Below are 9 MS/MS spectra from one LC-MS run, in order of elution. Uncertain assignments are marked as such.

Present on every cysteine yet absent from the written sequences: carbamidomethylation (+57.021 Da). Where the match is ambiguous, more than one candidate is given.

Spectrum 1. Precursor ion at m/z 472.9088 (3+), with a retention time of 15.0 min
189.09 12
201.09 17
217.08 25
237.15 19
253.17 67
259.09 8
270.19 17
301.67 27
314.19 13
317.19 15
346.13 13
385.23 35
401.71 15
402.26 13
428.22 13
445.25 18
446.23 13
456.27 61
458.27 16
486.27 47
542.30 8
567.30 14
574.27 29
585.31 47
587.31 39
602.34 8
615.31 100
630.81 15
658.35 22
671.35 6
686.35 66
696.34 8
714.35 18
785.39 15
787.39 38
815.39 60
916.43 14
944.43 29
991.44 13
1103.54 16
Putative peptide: LRSEEAEEAARR
Posterior probability: 90%
Intensity explained: 86%
Backbone bonds with an ion: 7 of 11
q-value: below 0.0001
Annotated peaks:
189.09 12 int(SE-CO)
201.09 17 int(EA)
217.08 25 int(SE)
237.15 19 y4++
253.17 67 b2-NH3+
259.09 8 int(EE)
270.19 17 b2+
301.67 27 y5++
314.19 13 y2-NH3+
317.19 15 none
346.13 13 int(SEE)
385.23 35 y3-NH3+
401.71 15 y7++
402.26 13 y3+
428.22 13 int(EAAR)
445.25 18 none
446.23 13 none
456.27 61 y4-NH3+
458.27 16 a4+
486.27 47 b4+
542.30 8 none
567.30 14 none
574.27 29 y10++
585.31 47 y5-NH3+
587.31 39 a5+
602.34 8 y5+
615.31 100 b5+
630.81 15 none
658.35 22 a6+
671.35 6 none
686.35 66 b6+
696.34 8 none
714.35 18 y6-NH3+
785.39 15 y7-NH3+
787.39 38 a7+
815.39 60 b7+
916.43 14 none
944.43 29 b8+
991.44 13 none
1103.54 16 none

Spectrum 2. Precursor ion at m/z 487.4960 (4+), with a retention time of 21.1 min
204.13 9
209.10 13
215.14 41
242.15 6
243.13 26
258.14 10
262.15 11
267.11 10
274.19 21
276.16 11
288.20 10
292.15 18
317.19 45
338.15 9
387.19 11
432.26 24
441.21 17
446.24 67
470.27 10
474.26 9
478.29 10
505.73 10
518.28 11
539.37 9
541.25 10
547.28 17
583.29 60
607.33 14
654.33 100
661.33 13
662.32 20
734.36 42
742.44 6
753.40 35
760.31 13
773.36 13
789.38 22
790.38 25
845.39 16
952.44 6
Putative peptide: LEALRHECNAVAHEAAR
Posterior probability: 90%
Intensity explained: 56%
Backbone bonds with an ion: 6 of 16
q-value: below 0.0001
Annotated peaks:
204.13 9 none
209.10 13 int(AH)
215.14 41 a2+
242.15 6 int(AVA)
243.13 26 b2+
258.14 10 none
262.15 11 none
267.11 10 int(HE)
274.19 21 none
276.16 11 none
288.20 10 none
292.15 18 y5++
317.19 45 y3+
338.15 9 int(AHE)
387.19 11 none
432.26 24 none
441.21 17 none
446.24 67 y4+
470.27 10 int(EALR)
474.26 9 none
478.29 10 int(ALRH)
505.73 10 none
518.28 11 none
539.37 9 none
541.25 10 y10-NH3++
547.28 17 none
583.29 60 y5+
607.33 14 none
654.33 100 y6+
661.33 13 none
662.32 20 none
734.36 42 none
742.44 6 none
753.40 35 y7+
760.31 13 none
773.36 13 none
789.38 22 none
790.38 25 none
845.39 16 none
952.44 6 none

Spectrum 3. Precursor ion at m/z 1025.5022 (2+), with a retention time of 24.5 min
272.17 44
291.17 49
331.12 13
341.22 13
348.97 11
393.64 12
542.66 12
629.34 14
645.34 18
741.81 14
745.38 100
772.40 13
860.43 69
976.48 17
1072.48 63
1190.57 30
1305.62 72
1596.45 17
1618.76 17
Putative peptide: TNDALVAHRPDDSASPVER
Posterior probability: 60%
Competing matches: other, 40%
Annotated peaks:
272.17 44 none
291.17 49 none
331.12 13 b3+
341.22 13 none
348.97 11 none
393.64 12 none
542.66 12 none
629.34 14 none
645.34 18 none
741.81 14 none
745.38 100 y7+
772.40 13 none
860.43 69 y8+
976.48 17 none
1072.48 63 y10+
1190.57 30 b11+
1305.62 72 b12+
1596.45 17 none
1618.76 17 none

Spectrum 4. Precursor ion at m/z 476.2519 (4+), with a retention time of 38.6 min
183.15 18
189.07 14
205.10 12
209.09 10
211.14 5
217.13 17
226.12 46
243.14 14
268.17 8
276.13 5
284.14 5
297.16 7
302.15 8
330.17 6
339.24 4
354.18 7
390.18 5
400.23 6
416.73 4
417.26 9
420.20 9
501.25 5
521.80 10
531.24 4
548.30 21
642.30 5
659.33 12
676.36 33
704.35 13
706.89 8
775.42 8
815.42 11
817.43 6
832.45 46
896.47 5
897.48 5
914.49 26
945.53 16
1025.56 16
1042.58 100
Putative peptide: GMGPFGANKPIGVQMNRK
Posterior probability: 99%
Intensity explained: 70%
Backbone bonds with an ion: 9 of 17
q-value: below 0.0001
Annotated peaks:
183.15 18 int(PI-CO)
189.07 14 b2+
205.10 12 int(FG)
209.09 10 none
211.14 5 int(PI)
217.13 17 none
226.12 46 none
243.14 14 int(NK)
268.17 8 int(PIG)
276.13 5 int(FGA)
284.14 5 none
297.16 7 none
302.15 8 int(GPF)
330.17 6 y5-NH3++
339.24 4 int(KPI)
354.18 7 none
390.18 5 int(FGAN)
400.23 6 y3-NH3+
416.73 4 y7++
417.26 9 y3+
420.20 9 none
501.25 5 none
521.80 10 y9++
531.24 4 none
548.30 21 y4+
642.30 5 none
659.33 12 y5-NH3+
676.36 33 y5+
704.35 13 none
706.89 8 y13++
775.42 8 y6+
815.42 11 y7-NH3+
817.43 6 none
832.45 46 y7+
896.47 5 none
897.48 5 none
914.49 26 none
945.53 16 y8+
1025.56 16 y9-NH3+
1042.58 100 y9+

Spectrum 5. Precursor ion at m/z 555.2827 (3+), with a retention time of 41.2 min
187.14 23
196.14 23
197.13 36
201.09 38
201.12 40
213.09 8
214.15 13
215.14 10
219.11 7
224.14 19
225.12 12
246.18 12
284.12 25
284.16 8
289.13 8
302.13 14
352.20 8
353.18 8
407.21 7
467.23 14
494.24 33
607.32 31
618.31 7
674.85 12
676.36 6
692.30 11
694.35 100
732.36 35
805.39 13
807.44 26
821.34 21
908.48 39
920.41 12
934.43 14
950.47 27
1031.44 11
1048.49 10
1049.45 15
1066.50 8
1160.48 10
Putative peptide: SLDIERPSYTNVNR
Posterior probability: 90%
Intensity explained: 18%
Backbone bonds with an ion: 4 of 13
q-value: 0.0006
Annotated peaks:
187.14 23 none
196.14 23 none
197.13 36 none
201.09 38 none
201.12 40 b2+
213.09 8 none
214.15 13 none
215.14 10 none
219.11 7 none
224.14 19 none
225.12 12 none
246.18 12 none
284.12 25 none
284.16 8 none
289.13 8 none
302.13 14 none
352.20 8 none
353.18 8 none
407.21 7 none
467.23 14 y8-NH3++
494.24 33 none
607.32 31 none
618.31 7 y10++
674.85 12 y11++
676.36 6 none
692.30 11 none
694.35 100 none
732.36 35 y12++
805.39 13 none
807.44 26 none
821.34 21 none
908.48 39 none
920.41 12 none
934.43 14 none
950.47 27 y8+
1031.44 11 none
1048.49 10 none
1049.45 15 none
1066.50 8 none
1160.48 10 none

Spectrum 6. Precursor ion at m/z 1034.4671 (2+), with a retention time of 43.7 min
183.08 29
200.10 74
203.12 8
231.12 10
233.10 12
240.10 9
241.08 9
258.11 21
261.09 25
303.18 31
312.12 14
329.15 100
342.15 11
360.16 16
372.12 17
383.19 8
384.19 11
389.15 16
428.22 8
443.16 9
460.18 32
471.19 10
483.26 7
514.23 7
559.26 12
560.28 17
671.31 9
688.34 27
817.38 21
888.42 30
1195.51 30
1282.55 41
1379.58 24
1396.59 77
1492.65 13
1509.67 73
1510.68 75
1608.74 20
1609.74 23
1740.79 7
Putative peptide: AQEMVINSCFAEQQEQR
Posterior probability: 99%
Intensity explained: 91%
Backbone bonds with an ion: 12 of 16
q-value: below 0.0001
Annotated peaks:
183.08 29 b2-NH3+
200.10 74 b2+
203.12 8 int(MV-CO)
231.12 10 int(MV)
233.10 12 int(EM-CO)
240.10 9 int(QE-H2O)
241.08 9 none
258.11 21 int(QE)
261.09 25 int(EM)
303.18 31 y2+
312.12 14 b3-NH3+
329.15 100 b3+
342.15 11 int(EMV-H2O)
360.16 16 int(EMV)
372.12 17 none
383.19 8 none
384.19 11 none
389.15 16 int(QEM)
428.22 8 none
443.16 9 b4-NH3+
460.18 32 b4+
471.19 10 none
483.26 7 none
514.23 7 none
559.26 12 b5+
560.28 17 y4+
671.31 9 y5-NH3+
688.34 27 y5+
817.38 21 y6+
888.42 30 y7+
1195.51 30 y9+
1282.55 41 y10+
1379.58 24 y11-NH3+
1396.59 77 y11+
1492.65 13 y12-NH3+
1509.67 73 y12+
1510.68 75 y12+ 13C
1608.74 20 y13+
1609.74 23 y13+ 13C
1740.79 7 none

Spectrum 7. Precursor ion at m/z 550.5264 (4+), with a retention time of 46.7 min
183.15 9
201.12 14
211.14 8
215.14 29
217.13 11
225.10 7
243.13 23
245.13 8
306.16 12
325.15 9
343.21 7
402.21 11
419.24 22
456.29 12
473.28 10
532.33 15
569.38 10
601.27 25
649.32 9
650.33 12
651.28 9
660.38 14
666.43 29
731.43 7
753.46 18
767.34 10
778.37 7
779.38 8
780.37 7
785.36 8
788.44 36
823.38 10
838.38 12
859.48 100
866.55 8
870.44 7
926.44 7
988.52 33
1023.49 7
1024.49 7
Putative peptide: VNNLLSHIAIRDSDSEEMR
Posterior probability: 60%
Competing matches: other, 40%
Annotated peaks:
183.15 9 none
201.12 14 none
211.14 8 none
215.14 29 none
217.13 11 none
225.10 7 none
243.13 23 none
245.13 8 none
306.16 12 y2+
325.15 9 none
343.21 7 none
402.21 11 none
419.24 22 none
456.29 12 none
473.28 10 none
532.33 15 none
569.38 10 none
601.27 25 none
649.32 9 none
650.33 12 none
651.28 9 y5+
660.38 14 none
666.43 29 none
731.43 7 none
753.46 18 none
767.34 10 none
778.37 7 none
779.38 8 none
780.37 7 none
785.36 8 none
788.44 36 none
823.38 10 y14++
838.38 12 none
859.48 100 none
866.55 8 none
870.44 7 none
926.44 7 none
988.52 33 none
1023.49 7 none
1024.49 7 none

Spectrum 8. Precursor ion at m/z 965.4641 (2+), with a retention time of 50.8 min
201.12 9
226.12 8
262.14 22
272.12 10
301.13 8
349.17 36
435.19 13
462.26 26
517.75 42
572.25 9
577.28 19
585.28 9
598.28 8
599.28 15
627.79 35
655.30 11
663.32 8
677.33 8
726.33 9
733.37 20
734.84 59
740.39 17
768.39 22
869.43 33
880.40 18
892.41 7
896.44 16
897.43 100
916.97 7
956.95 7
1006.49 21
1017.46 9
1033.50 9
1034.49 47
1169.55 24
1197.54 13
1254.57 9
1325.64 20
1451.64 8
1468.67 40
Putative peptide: RFYMGLEHYGVDLSDK
Posterior probability: 99%
Intensity explained: 92%
Backbone bonds with an ion: 12 of 15
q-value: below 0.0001
Annotated peaks:
201.12 9 int(LS)
226.12 8 none
262.14 22 y2+
272.12 10 int(GVD)
301.13 8 int(HY)
349.17 36 y3+
435.19 13 int(YGVD)
462.26 26 y4+
517.75 42 b8++
572.25 9 none
577.28 19 y5+
585.28 9 none
598.28 8 b4+
599.28 15 b9++
627.79 35 b10++
655.30 11 b5+
663.32 8 none
677.33 8 b11++
726.33 9 b12-NH3++
733.37 20 y7+
734.84 59 b12++
740.39 17 a6+
768.39 22 b6+
869.43 33 a7+
880.40 18 b7-NH3+
892.41 7 b15++
896.44 16 y8+
897.43 100 b7+
916.97 7 none
956.95 7 precursor-NH3++
1006.49 21 a8+
1017.46 9 b8-NH3+
1033.50 9 y9+
1034.49 47 b8+
1169.55 24 a9+
1197.54 13 b9+
1254.57 9 b10+
1325.64 20 none
1451.64 8 b12-NH3+
1468.67 40 b12+

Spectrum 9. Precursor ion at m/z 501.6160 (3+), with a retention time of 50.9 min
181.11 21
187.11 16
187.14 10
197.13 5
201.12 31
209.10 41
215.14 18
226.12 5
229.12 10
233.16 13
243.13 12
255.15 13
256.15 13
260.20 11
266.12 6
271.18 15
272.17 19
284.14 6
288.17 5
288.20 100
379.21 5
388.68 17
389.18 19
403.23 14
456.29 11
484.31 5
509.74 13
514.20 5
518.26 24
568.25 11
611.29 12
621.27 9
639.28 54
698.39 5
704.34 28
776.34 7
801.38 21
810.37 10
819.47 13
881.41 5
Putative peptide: FLTLQTTNQAIPR
Posterior probability: 90%
Intensity explained: 9%
Backbone bonds with an ion: 3 of 12
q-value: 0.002
Annotated peaks:
181.11 21 none
187.11 16 none
187.14 10 none
197.13 5 none
201.12 31 none
209.10 41 none
215.14 18 none
226.12 5 none
229.12 10 none
233.16 13 a2+
243.13 12 none
255.15 13 y2-NH3+
256.15 13 none
260.20 11 none
266.12 6 none
271.18 15 none
272.17 19 y2+
284.14 6 none
288.17 5 none
288.20 100 none
379.21 5 none
388.68 17 none
389.18 19 none
403.23 14 none
456.29 11 y4+
484.31 5 none
509.74 13 none
514.20 5 none
518.26 24 none
568.25 11 none
611.29 12 none
621.27 9 none
639.28 54 none
698.39 5 y6+
704.34 28 none
776.34 7 none
801.38 21 none
810.37 10 none
819.47 13 none
881.41 5 none

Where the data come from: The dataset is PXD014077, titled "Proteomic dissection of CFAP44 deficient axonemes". The analysed material came from Leishmania mexicana MHOM/GT/2001/U1103. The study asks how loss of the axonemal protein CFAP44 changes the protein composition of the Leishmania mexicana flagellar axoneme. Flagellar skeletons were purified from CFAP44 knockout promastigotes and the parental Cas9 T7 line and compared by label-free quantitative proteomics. Sample details: strain: MHOM/GT/2001/U1103 Cas9 T7; material: flagellar skeletons (axonemes) of promastigotes; genotype: parental (Cas9 T7); extract: detergent- and salt-insoluble flagellar skeleton fraction. Digestion: trypsin. Spectra were recorded on Q Exactive using HCD fragmentation.